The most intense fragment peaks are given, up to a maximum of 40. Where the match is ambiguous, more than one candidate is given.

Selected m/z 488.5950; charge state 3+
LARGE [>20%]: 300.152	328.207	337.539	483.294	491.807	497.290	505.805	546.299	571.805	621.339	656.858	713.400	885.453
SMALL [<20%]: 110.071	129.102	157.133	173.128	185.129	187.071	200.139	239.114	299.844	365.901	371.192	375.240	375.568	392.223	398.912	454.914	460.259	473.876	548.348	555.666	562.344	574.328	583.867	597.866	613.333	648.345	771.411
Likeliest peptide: THNLLSSHVRGVGS
Confidence: 60%
Annotated peaks: 110.071 (H immonium), 239.114 (b2), 454.914 (y13³⁺), 574.328 (y6), 613.333 (y12²⁺), 648.345 (b6-H2O), 885.453 (y9)

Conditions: The study's record names Escherichia coli and Homo sapiens. Sample conditions: strain: A549; material: cells. Digestion: none; peptides measured without protease treatment. Run on Orbitrap Exploris 480, fragmented with HCD.